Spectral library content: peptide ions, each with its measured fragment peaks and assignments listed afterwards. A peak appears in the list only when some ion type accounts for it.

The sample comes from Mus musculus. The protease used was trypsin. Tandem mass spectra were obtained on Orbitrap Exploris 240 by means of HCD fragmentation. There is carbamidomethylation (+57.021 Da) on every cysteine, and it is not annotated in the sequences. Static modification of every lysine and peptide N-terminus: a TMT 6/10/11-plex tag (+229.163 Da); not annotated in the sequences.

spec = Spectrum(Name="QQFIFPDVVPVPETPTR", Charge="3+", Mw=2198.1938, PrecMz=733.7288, Mz=[120.0790, 169.1310, 175.1161, 185.0890, 197.1254, 199.1045, 213.0837, 227.0991, 230.1665, 312.1505, 328.1450, 350.6797, 356.1880, 358.2232, 360.1494, 373.2134, 474.2600, 486.2802, 603.2997, 605.3516, 633.3463, 683.3239, 700.3497, 718.4326, 746.4271, 865.4987, 879.4449, 893.4931, 896.4678, 995.5352, 1105.5695, 1204.6375], h=[39, 23, 9, 6, 11, 6, 40, 9, 9, 18, 7, 7, 10, 10, 11, 7, 24, 35, 7, 18, 71, 8, 50, 15, 70, 7, 6, 49, 100, 5, 30, 6], annotation=["imm(F)", "internal VP-28", "y1", "internal PD-28", "internal VP", "internal TP", "internal PD", "internal PE", "cleaved tag", "internal PDV", "internal PET", "y6^2", "y3-17", "b1", "internal FPD", "y3", "y4", "b2", "y5", "a3", "b3", "y6-17", "y6", "a4", "b4", "a5", "y8-17", "b5", "y8", "y9", "b7", "b8"])
Posterior probability: 99%

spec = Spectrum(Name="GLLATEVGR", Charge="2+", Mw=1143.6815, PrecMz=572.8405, Mz=[112.0854, 158.0901, 175.1163, 215.1105, 230.1664, 287.1869, 314.1772, 331.2035, 372.2749, 400.2695, 513.3519, 561.2909, 584.3876, 632.3265, 667.4235, 685.4328, 745.4069, 786.4799, 796.4633, 814.4736, 858.4912, 913.5402], h=[19, 28, 69, 26, 100, 30, 13, 44, 25, 41, 51, 13, 59, 22, 24, 51, 33, 21, 17, 82, 12, 13], annotation=["imm(R-17)", "y1-17", "y1", "y2-17", "cleaved tag", "b1", "y3-17", "y3", "a2", "b2", "b3", "y5", "b4", "y6", "b5-18", "b5", "y7", "a6", "b6-18", "b6", "y8", "b7"])
Posterior probability: 99%